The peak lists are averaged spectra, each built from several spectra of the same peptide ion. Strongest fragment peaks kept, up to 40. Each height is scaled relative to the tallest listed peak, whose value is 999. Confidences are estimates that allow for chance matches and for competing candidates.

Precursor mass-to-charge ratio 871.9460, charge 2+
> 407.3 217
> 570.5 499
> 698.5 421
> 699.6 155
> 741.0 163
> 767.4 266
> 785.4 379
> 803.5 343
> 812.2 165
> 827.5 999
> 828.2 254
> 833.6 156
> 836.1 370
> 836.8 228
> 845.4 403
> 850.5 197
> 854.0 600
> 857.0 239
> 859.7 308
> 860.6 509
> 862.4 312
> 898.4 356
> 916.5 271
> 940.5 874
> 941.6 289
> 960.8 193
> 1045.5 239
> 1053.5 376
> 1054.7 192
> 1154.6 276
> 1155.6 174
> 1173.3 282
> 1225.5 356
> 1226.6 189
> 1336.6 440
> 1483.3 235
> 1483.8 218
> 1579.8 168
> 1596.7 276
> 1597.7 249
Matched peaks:
- y6, 827.5
- y7, 940.5
- y4, 570.5
- b12, 1336.6
- y5, 698.5
- b8-H2O, 785.4
- y8, 1053.5
- b9-H2O, 898.4
- y10, 1225.5
- b8, 803.5
- y7 isotope, 941.6
- b11, 1173.3
- y9, 1154.6
- b14, 1596.7
- b9, 916.5
- b14 isotope, 1597.7
- b10, 1045.5
- b13, 1483.8
- y3, 407.3
- y8 isotope, 1054.7
- y10 isotope, 1226.6
- b14-NH3, 1579.8
- y5 isotope, 699.6
Sequence: TTDAEATLLEQYFLK - 0.99
PTMs: none | Theoretical neutral mass: 1741.8774 Da | Source protein: MBF complex negative regulatory component yox1 (yox1, P40923) | Taxon: Schizosaccharomyces pombe

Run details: Sample origin: Schizosaccharomyces pombe. Fragment ions were generated by CID. The fragment scans are low resolution (about ±0.5 m/z).